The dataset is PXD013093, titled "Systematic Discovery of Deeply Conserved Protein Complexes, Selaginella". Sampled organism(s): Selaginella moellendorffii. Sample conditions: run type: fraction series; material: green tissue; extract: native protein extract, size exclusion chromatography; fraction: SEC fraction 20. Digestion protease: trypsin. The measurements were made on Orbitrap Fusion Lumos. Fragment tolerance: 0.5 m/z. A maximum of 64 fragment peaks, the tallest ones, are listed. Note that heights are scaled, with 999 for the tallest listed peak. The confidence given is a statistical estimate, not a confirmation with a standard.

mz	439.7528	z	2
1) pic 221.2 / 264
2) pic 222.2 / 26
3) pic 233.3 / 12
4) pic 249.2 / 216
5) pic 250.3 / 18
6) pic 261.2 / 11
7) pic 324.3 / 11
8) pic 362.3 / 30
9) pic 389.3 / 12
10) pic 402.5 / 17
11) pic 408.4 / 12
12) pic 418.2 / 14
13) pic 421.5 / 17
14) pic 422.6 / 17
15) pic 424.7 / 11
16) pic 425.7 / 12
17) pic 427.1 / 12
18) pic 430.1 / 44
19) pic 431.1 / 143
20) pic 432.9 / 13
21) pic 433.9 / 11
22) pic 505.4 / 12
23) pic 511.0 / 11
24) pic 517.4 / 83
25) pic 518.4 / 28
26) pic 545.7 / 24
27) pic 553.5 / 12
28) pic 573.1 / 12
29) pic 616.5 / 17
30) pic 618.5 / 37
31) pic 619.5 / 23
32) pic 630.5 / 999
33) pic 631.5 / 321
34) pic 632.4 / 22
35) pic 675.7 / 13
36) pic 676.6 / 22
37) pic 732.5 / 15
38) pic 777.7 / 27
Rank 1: TFLDAAIK
Assignment confidence: firm, 99%
Calculated mass: 877.4909 Da
Precursor error: +0.1 ppm
Explained intensity: 81%
Bonds covered: 3 of 7
Observed mass: 877.491 Da
Order not fixed by the main ion series: D4-K8
Fragment assignments: {"y5": 517.4, "y6": 630.5, "y7": 777.7, "b2": 249.2, "b3": 362.3, "a2": 221.2, "prec-H2O 2+": 431.1, "y5 iso1": 518.4, "y6 iso1": 631.5}